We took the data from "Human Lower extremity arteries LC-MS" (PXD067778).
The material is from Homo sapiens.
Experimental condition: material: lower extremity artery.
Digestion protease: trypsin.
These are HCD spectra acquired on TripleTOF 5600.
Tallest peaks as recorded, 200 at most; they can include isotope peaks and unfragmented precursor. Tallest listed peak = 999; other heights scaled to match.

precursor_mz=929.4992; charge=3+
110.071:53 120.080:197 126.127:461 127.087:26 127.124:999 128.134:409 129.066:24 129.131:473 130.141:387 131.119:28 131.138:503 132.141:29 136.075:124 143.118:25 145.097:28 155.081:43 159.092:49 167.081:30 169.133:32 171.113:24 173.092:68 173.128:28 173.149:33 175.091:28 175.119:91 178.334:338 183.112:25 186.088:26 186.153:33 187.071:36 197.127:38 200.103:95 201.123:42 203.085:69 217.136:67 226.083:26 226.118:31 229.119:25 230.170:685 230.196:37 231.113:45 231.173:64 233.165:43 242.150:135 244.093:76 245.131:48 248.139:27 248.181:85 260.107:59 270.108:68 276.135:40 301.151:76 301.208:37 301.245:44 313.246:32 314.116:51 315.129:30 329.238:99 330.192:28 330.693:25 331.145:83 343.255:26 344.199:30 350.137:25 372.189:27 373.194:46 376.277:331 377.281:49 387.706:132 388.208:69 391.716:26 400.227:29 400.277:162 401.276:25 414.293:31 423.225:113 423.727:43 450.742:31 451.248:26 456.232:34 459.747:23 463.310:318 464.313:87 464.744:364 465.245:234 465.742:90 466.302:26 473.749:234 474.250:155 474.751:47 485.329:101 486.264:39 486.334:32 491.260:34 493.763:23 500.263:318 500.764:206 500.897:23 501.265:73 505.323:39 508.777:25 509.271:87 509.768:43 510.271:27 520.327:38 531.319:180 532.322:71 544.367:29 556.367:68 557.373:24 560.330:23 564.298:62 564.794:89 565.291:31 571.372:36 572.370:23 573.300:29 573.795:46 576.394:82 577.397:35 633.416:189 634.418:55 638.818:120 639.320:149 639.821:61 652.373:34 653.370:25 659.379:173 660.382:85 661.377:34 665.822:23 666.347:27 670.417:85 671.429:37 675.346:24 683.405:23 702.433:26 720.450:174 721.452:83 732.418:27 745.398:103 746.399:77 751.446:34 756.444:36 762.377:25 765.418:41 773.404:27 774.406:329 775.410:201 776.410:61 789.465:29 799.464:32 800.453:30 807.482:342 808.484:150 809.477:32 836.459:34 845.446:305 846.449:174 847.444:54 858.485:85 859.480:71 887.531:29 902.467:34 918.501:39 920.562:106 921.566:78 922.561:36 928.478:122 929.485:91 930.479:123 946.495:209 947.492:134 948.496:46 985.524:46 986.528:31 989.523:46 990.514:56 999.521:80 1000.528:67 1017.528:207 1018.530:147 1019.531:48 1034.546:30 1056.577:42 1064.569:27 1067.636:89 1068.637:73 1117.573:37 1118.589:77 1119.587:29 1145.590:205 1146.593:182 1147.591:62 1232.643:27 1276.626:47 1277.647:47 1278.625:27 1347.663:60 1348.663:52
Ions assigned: y1 +K(+229.16) (376.277); y2 +S (463.310); y3 +L (576.394); y4 +G (633.416); y5 +S (720.450); y6 +S (807.482); y7 +I (920.562); y8 +F (1067.636); y18^2+ (1064.569); b1 +(+229.16)-V (329.238); b2 +A (400.277); b3 +M (531.319); b4 +Q (659.379); b5 +D (774.406); b6 +A (845.446); b7 +T (946.495); b8 +A (1017.528); b9 +Q (1145.590); b10 +M (1276.626); b11 +A (1347.663); y5-18 (702.433); y6-18 (789.465); b8-18 (999.521); a1 (301.245); a7 (918.501); int(TAQ) (301.151); int(QDA) (315.129); int(AMQ) (331.145); int(ATAQ) (372.189); int(MLQ) (373.194); Imm-F (120.080); intact tag (230.170); tag reporter (126.127); tag reporter (127.124); tag reporter (128.134); tag reporter (129.131); tag reporter (130.141); tag reporter (131.138); tag reporter iso1 (132.141); intact tag iso1 (231.173); y1 iso1 (377.281); y2 iso1 (464.313); b3 iso1 (532.322); y3 iso1 (577.397); y4 iso1 (634.418); b4 iso1 (660.382); y5 iso1 (721.452); b5 iso1 (775.410); b5 iso2 (776.410); y6 iso1 (808.484); b6 iso1 (846.449); b6 iso2 (847.444); y7 iso1 (921.566); b7 iso1 (947.492); b7 iso2 (948.496); b8-18 iso1 (1000.528); b8 iso1 (1018.530); b8 iso2 (1019.531); y8 iso1 (1068.637); b9 iso1 (1146.593); b9 iso2 (1147.591); b11 iso1 (1348.663)
Putative IDs: {"(+229.16)-VAMQDATAQMAMLQFISSGLSK(+229.16)": "90%"}
Modified residues: a TMT 6/10/11-plex tag on the N-terminus and a TMT 6/10/11-plex tag on K22; Elemental formula: C115[13C]8H206N28[15N]2O36S3; Calculated monoisotopic mass: 2785.4582 Da; Error: +6.3 ppm; Share of listed intensity explained: 56%; Cleavages seen: 19 of 21; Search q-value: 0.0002; Protein: Aconitate hydratase, mitochondrial (ACO2, Q99798); Residues: 96-117; Protein's organism: Homo sapiens; Neutral mass: 2785.476 Da